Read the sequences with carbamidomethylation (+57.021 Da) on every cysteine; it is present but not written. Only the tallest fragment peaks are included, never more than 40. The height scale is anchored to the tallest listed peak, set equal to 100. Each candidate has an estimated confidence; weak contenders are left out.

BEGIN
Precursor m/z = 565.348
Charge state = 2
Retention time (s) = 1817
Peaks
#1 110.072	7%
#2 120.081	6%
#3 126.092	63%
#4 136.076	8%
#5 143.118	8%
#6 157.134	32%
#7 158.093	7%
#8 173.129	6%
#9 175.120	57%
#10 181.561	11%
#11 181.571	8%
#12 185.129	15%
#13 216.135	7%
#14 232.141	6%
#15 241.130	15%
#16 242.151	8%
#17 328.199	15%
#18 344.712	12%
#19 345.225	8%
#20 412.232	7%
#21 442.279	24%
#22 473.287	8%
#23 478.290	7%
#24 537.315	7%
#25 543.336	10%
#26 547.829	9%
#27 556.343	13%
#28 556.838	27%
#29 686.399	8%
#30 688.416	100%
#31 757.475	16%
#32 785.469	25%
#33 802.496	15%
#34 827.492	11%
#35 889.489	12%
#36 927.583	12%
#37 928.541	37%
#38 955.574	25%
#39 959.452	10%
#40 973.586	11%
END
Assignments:
- 175.12: y1
- 345.23: y2
- 688.42: y5
- 344.71: y5++
- 473.29: y7++
- 185.13: b2
- 442.28: b4
- 686.40: b6
- 785.47: b7
- 955.57: b8
- 478.29: b8++
- 158.09: y1-NH3
- 328.20: y2-NH3
- 827.49: y6-NH3
- 928.54: y7-NH3
- 157.13: a2
- 757.48: a7
- 927.58: a8
- 556.34: precursor-H2O++
- 556.84: precursor-NH3++
- 120.08: F immonium
- 126.09: K(ac)-NH3 immonium
- 143.12: K(ac) immonium
Candidate: ALTRPFVK[+42.0106]R
Confidence in the match: almost certain
Modified residues: acetylation on K8; Share of listed intensity explained: 77%; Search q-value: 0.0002; From protein: Eukaryotic translation initiation factor 3 subunit C (NIP1, P32497); Measured neutral mass: 1128.681 Da; Order not shown by the fragments: A1-L2, T3-R4, P5-F6

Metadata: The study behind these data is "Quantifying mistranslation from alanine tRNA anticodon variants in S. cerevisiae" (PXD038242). Organism(s): Saccharomyces cerevisiae. Recorded for this sample: material: cells; medium: medium lacking leucine and uracil. Digestion enzyme: trypsin. Acquired on Orbitrap Eclipse with HCD.